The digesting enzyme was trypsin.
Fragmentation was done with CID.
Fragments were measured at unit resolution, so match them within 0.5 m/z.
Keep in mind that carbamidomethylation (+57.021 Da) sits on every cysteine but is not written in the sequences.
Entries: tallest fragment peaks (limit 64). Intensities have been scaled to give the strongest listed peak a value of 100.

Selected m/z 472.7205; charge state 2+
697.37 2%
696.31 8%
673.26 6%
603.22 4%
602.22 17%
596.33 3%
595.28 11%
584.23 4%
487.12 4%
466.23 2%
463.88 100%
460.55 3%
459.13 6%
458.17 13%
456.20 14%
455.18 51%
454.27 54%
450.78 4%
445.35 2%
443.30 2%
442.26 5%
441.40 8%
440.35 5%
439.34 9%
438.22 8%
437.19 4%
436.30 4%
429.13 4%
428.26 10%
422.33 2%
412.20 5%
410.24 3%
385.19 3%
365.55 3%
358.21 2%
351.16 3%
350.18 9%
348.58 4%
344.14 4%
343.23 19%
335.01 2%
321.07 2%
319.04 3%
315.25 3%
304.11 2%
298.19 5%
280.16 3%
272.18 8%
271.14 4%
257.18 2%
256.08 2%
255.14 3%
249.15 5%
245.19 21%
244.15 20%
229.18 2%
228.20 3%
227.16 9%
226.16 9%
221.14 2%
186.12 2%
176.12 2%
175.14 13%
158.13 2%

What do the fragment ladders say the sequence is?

The precursor appears at m/z 472.7205 with charge 2+; its neutral mass is 943.426 Da.

y ions in order from the C-terminus, measured from water plus a proton (19.018):
y1 175.14: +156.12 = R
y2 272.18: +97.04 = P
y3 343.23: +71.05 = A
y4 458.17: +114.94 = D
y5 595.28: +137.11 = H
y6 696.31: +101.03 = T
End of the y ladder to MH+: 248.12 = a mass that would fit F + T, or M(+15.99) + T

b series | from N-terminus | start H+ (1.007):
b2 249.15: +248.14 = a mass that would fit F + T, or M(+15.99) + T
b3 350.18: +101.03 = T
b4 487.12: +136.94 = H
b5 602.22: +115.10 = D
b6 673.26: +71.04 = A
Delta mass, final b ion to full peptide (MH+ minus water): 253.16 = a mass that would fit P + R

So far the sequence reads [248.14 Da]THDAPR, with masses in place of the unread parts.

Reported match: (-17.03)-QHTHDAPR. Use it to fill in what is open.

248.14: (-17.03)-QH, 248.091 by calculation
The whole peptide comes to 943.426 Da, against 943.426 measured.

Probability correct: 0.99
Ion assignments: prec-H2O 2+ = 463.88, b4 2+ = 244.15, y3 = 343.23, b5 = 602.22, y4 = 458.17, y1 = 175.14, y5 = 595.28, b3 = 350.18, y6 = 696.31, y2 = 272.18, b6 = 673.26, b2 = 249.15, b5-H2O = 584.23, b5 M+1 = 603.22, b4 = 487.12, y5 M+1 = 596.33, y2-NH3 = 255.14, b3 M+1 = 351.16, a2 = 221.14, y6 M+1 = 697.37, y1-NH3 = 158.13